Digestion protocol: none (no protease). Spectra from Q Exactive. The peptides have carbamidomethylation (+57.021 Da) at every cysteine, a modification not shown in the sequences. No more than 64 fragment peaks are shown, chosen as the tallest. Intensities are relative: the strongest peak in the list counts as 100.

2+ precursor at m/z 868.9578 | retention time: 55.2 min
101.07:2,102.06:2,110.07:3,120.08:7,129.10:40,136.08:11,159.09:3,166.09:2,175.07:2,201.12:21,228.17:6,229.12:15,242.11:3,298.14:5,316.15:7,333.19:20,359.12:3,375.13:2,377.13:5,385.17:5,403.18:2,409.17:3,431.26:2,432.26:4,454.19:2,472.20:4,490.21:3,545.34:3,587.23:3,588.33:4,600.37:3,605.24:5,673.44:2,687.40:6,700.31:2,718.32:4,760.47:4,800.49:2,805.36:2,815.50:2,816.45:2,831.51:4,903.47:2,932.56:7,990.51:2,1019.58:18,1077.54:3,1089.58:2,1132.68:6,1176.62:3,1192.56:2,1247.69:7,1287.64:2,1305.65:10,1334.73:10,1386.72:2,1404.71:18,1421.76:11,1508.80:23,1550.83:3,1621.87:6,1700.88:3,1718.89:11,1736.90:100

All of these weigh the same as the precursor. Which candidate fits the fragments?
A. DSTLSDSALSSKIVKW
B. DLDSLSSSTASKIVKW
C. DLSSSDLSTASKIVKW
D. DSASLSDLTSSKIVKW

Best fit: C

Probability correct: 0.99
Marked peaks:
imm W 159.09
int. SS 175.07
a(2)+ 201.12
int. VK 228.17
b(2)+ 229.12
b(3)-H2O+ 298.14
b(3)+ 316.15
y(2)+ 333.19
int. SSSD 377.13
b(4)-H2O+ 385.17
b(4)+ 403.18
y(3)+ 432.26
b(5)-H2O+ 472.20
b(5)+ 490.21
y(4)+ 545.34
b(6)-H2O+ 587.23
b(6)+ 605.24
y(5)+ 673.44
b(7)-H2O+ 700.31
b(7)+ 718.32
y(6)+ 760.47
b(8)+ 805.36
y(7)+ 831.51
y(8)+ 932.56
y(9)+ 1019.58
y(10)+ 1132.68
b(12)+ 1192.56
y(11)+ 1247.69
b(13)-H2O+ 1287.64
b(13)+ 1305.65
y(12)+ 1334.73
b(14)-H2O+ 1386.72
b(14)+ 1404.71
y(13)+ 1421.76
y(14)+ 1508.80
y(15)+ 1621.87
parent+ 1736.90